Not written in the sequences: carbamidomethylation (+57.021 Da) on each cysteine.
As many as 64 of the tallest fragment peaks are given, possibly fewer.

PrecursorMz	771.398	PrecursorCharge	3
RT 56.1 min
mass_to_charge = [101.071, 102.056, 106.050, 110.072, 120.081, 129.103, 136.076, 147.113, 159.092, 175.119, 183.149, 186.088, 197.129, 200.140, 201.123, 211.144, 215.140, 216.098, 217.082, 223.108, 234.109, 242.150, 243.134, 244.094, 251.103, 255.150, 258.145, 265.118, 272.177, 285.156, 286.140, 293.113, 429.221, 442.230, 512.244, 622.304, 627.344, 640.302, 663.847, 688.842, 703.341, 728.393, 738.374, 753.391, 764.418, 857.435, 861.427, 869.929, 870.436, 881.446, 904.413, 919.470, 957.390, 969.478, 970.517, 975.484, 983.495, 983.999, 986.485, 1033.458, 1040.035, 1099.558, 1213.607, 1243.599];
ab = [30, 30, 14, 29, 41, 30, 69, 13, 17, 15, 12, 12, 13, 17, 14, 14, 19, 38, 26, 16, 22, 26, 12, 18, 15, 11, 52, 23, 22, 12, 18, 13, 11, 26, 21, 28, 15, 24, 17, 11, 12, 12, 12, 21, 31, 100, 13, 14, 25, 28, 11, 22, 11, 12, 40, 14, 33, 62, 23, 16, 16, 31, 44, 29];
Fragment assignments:
101.071,imm Q
102.056,imm E
106.050,y1
110.072,imm H
120.081,b2-NH3^2
201.123,int IS
215.140,int EL-CO
216.098,y2-H2O
217.082,y2-NH3
234.109,y2
242.150,int QL
243.134,int EL
244.094,int EN
429.221,b7^2
627.344,b5
663.847,b11^2
728.393,b6
738.374,y19^3
857.435,b7
861.427,b15-NH3^2
869.929,b15^2
870.436,b15^2 13C
881.446,y8-H2O
919.470,b16^2
970.517,b8
983.495,b17^2
983.999,b17^2 13C
986.485,y9
1040.035,b18^2
1099.558,b9
1213.607,b10
Ranked matches:
#1 VRELETEIENISSTHVQLQS	0.99
Modifications: none; Molecular formula: C97H162N28O37; Theoretical neutral mass: 2311.1656 Da; Bonds covered: 13 of 19; Protein match: Major antigen-like (LOC116302485, A0A6P8ILG1); Position in protein: 418-437; Measured neutral mass: 2311.172 Da; Termini: one end was not made by the enzyme; Order taken from the database: R2-E5, S12-H15

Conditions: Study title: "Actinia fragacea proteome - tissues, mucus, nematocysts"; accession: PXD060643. Taxonomy: Actinia fragacea. The sample: extract: SDT buffer protein extract, trypsin digest. Protein digestion was performed with trypsin. Spectra were recorded on Q Exactive HF using HCD fragmentation.